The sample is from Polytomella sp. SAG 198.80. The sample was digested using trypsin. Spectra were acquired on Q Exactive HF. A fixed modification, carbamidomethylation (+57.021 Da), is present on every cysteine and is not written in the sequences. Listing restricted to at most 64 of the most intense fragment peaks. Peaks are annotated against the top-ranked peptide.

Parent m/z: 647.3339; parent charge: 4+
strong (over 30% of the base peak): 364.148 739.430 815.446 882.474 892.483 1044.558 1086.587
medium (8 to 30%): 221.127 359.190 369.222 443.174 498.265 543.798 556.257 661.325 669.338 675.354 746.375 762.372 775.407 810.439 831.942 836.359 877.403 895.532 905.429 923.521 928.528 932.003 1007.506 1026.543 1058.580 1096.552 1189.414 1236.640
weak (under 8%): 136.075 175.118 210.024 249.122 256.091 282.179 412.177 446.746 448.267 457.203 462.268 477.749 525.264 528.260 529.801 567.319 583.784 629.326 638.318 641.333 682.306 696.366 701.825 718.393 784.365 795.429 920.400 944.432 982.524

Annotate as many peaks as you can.
y1 175.118; y4 567.319; y6 795.429; y7 892.483; y7^2 446.746; y8 1007.506; y10 1236.640; y13^2 775.407; y14^2 831.942; y15^2 882.474; y16^2 932.003; y17^2 982.524; b3-H2O 256.091; Y immonium 136.075

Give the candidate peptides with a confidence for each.
#1 DGTVYSTVTLAELTKDPEVTYKR | 99%

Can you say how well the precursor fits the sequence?
Calculated m/z: 647.3379; error: -6.2 ppm.

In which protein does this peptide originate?
4-hydroxy-3-methylbut-2-en-1-yl diphosphate synthase (ferredoxin), chloroplastic (PPAR00522_LOCUS323, A0A7S0ULX5, Polytomella parva), residues 366 to 388.

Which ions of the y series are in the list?
y1, y4, y6, y7, y8, y10, y13, y14, y15, y16 and y17.

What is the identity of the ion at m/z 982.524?
m/z 982.524 = y17^2; the last 17 residues (TVTLAELTKDPEVTYKR), charge 2+.